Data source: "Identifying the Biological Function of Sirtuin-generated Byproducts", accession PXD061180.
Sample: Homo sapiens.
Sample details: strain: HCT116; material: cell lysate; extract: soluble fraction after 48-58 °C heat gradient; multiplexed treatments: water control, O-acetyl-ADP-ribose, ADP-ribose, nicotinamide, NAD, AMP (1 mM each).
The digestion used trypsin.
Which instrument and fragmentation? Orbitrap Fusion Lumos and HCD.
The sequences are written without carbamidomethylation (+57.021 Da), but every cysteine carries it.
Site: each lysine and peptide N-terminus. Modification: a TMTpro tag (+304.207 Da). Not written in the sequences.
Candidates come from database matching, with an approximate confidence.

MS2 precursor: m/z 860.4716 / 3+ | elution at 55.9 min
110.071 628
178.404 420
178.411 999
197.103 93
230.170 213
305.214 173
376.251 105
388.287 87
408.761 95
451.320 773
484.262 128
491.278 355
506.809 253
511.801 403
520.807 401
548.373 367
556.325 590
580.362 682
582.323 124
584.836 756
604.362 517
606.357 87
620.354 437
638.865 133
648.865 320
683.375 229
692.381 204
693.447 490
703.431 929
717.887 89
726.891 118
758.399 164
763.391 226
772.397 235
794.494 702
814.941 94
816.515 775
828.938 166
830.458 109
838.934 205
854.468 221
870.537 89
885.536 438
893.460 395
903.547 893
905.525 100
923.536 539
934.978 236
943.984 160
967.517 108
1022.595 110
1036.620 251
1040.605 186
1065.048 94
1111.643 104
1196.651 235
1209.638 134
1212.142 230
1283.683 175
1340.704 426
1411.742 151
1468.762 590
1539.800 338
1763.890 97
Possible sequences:
* ADLVISHAGAGSCLETLEK	very strong
Modified residues: only the fixed ones
Calculated monoisotopic mass: 2578.3922 Da
Precursor mass error: +0.3 ppm
Share of listed intensity explained: 80%
Cleavages seen: 18 of 18
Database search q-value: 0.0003
From protein: UDP-N-acetylglucosamine transferase subunit ALG13 (ALG13, Q9NP73)
Position in protein: 74-92
Precursor neutral mass: 2578.393 Da
Annotation:
* 110.07 = Imm-H
* 305.21 = intact tag
* 376.25 = b1
* 451.32 = y1
* 491.28 = b2
* 511.80 = b7-H2O^2+
* 520.81 = b7^2+
* 556.33 = b8^2+
* 580.36 = y2
* 584.84 = b9^2+
* 604.36 = b3
* 620.35 = b10^2+
* 648.87 = b11^2+
* 683.38 = b12-H2O^2+
* 692.38 = b12^2+
* 693.45 = y3
* 703.43 = b4
* 763.39 = b13-H2O^2+
* 772.40 = b13^2+
* 794.49 = y4
* 816.52 = b5
* 828.94 = b14^2+
* 838.93 = y13^2+
* 854.47 = parent-H2O^3+
* 885.54 = b6-H2O
* 893.46 = b15^2+
* 903.55 = b6
* 905.53 = y5-H2O
* 923.54 = y5
* 934.98 = b16-H2O^2+
* 943.98 = b16^2+
* 1022.60 = b7-H2O
* 1036.62 = y6
* 1040.61 = b7
* 1065.05 = b18^2+
* 1111.64 = b8
* 1196.65 = y7
* 1283.68 = y8
* 1340.70 = y9
* 1411.74 = y10
* 1468.76 = y11
* 1539.80 = y12
* 1763.89 = y14